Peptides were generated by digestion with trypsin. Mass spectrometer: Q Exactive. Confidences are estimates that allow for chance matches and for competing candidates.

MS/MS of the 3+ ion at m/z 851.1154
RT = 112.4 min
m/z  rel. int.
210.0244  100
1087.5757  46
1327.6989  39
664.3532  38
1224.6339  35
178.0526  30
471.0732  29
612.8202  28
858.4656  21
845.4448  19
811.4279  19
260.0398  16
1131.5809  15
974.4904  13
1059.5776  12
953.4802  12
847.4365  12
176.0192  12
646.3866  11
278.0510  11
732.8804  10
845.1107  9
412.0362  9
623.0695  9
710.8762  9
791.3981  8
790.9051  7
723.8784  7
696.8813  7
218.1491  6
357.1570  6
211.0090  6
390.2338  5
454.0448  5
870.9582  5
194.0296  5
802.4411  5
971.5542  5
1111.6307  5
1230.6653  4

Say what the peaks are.
218.1491: y2
390.2338: y4
646.3866: y6
858.4656: y8
971.5542: y9
1131.5809: y10
1327.6989: y12
664.3532: y12 2+
732.8804: y13 2+
870.9582: y15 2+
811.4279: b7
974.4904: b8
1087.5757: b9
1224.6339: b10
612.8202: b10 2+
710.8762: b12 2+
847.4365: b14 2+
953.4802: b16 2+
723.8784: y13-H2O 2+
1059.5776: a9
845.1107: precursor-H2O 3+
845.4448: precursor-NH3 3+
357.1570: int PVC(+57.02)

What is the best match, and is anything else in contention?
RPIELSDYIHPVC(+57.02)LPDKQTAAK
Posterior probability: 0.99

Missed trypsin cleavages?
After K17; 1 in total.

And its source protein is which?
Prothrombin (F2, P00735, Bos taurus), residues 473 to 494.

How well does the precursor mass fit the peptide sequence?
Referenced to the computed m/z of 851.1161, the error is -0.8 ppm.